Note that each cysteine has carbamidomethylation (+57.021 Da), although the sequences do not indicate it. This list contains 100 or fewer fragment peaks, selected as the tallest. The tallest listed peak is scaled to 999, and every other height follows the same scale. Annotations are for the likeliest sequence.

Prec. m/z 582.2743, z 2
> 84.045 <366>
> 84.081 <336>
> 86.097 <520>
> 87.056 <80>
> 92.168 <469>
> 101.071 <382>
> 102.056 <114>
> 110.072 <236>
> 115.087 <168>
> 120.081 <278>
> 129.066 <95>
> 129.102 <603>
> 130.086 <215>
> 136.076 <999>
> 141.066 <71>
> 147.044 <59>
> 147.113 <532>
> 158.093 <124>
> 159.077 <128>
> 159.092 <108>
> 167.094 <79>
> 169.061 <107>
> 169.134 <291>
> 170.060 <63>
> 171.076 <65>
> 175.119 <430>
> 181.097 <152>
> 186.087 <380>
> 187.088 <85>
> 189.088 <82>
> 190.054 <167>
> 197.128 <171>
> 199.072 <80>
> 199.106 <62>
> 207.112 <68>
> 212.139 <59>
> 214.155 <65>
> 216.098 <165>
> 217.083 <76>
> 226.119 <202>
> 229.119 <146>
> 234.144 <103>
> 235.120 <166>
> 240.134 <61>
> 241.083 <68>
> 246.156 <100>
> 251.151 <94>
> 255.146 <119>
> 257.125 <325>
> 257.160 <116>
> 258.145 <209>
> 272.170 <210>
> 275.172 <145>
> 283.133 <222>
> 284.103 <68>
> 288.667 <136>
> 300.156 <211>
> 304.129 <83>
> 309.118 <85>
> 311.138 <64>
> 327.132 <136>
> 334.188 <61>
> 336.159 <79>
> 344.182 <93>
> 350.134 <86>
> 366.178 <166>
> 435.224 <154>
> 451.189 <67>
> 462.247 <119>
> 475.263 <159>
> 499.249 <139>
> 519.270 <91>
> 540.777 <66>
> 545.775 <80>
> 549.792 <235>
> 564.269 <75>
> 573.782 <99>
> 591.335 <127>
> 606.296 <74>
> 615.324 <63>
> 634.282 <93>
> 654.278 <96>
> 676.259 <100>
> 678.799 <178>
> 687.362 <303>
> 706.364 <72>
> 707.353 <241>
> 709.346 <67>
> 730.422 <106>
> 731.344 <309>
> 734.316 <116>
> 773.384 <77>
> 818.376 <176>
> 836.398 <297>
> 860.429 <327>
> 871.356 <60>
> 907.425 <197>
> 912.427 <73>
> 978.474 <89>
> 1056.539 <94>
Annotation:
y1 +R 175.119
y2 +A 246.156
y5 +SAA 475.263
y6 +M 606.296
y7 +T 707.353
y8 +E 836.398
y9 +A 907.425
y10 +A 978.474
b2 +AN 186.087
b3 +A 257.125
y8-H2O 818.376
b2-NH3 169.061
b4-NH3 311.138
a2 158.093
imm E-H2O 84.045
imm N 87.056
imm E 102.056
b2 iso1 187.088
ID: ANAAETMSAAAR
Probability correct: 90%
Chemical formula: C45H78N16O18S
Precursor mass error: -5.2 ppm
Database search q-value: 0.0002
From protein: Gamma-aminobutyric acid receptor subunit alpha-4 (Gabra4, Q9D6F4)
Location: 438-449
Neutral mass: 1162.534 Da
Residues the ladder does not order: A1-N2, S8-A10

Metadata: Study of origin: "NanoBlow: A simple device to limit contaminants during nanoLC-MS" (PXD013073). In terms of species, the sample is from Mus musculus. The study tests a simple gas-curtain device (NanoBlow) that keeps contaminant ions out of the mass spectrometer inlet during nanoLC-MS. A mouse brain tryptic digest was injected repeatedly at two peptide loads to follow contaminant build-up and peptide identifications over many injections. Conditions of this sample: material: brain tryptic digest; dose: 100 ng peptide injected. The protein sample was treated with trypsin for digestion. The peptide ions were fragmented by HCD; the mass spectrometer was Q Exactive.